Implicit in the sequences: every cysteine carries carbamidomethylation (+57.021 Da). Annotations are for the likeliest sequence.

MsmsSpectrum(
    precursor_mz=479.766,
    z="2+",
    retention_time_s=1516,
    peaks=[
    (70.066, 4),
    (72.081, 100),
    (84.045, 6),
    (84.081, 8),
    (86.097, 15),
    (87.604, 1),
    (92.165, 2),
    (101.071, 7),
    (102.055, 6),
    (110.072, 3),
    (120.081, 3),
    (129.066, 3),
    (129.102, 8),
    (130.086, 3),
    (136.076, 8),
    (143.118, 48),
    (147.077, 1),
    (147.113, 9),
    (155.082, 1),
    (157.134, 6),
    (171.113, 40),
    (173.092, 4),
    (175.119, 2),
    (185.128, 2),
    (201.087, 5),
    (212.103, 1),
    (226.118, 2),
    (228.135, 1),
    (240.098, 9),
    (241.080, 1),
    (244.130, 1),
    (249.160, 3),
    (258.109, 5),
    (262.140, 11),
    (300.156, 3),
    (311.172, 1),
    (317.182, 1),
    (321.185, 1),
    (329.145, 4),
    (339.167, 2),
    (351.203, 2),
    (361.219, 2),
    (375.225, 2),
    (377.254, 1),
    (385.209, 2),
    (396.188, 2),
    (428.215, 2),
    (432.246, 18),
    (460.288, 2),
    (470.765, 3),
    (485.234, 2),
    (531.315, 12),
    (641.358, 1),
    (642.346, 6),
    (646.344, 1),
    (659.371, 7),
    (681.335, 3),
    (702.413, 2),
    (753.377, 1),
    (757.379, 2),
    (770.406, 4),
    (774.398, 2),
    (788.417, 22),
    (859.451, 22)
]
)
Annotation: 147.113 [y1]; 262.140 [y2]; 375.225 [y3]; 432.246 [y4]; 531.315 [y5]; 659.371 [y6]; 788.417 [y7]; 859.451 [y8]; 171.113 [b2]; 300.156 [b3]; 428.215 [b4]; 129.102 [y1-H2O]; 130.086 [y1-NH3]; 244.130 [y2-H2O]; 641.358 [y6-H2O]; 642.346 [y6-NH3]; 321.185 [y6-H2O(2+)]; 770.406 [y7-H2O]; 143.118 [a2]; 173.092 [int(AE-CO)]; 201.087 [int(AE)]; 228.135 [int(QV)]; 240.098 [int(EQ-H2O)]; 258.109 [int(EQ)]; 329.145 [int(AEQ)]; 385.209 [int(VGID)]; 72.081 [immonium V]; 84.045 [immonium E-H2O]; 84.081 [immonium K-NH3]; 86.097 [immonium L/I]; 101.071 [immonium Q]; 102.055 [immonium E]
Sequence: VAEQVGIDK [very strong]
Explained intensity: 84% | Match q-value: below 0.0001 | From protein: Clathrin coat assembly protein AP180 (Snap91, Q61548) | Residues: 253-261

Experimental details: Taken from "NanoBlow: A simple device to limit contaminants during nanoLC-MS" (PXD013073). Sampled organism(s): Mus musculus. Whole mouse brain lysed in SDC, reduced/alkylated, trypsin digested, HLB-SPE cleanup; Easy-nLC 1000 with 7 cm C18-AQ column, 12 or 120 min gradients, Q Exactive positive mode, top-15 DDA HCD. The sample: material: brain tryptic digest; dose: 100 ng peptide injected. Digestion protease: trypsin. Spectra were acquired by HCD fragmentation; the instrument was Q Exactive.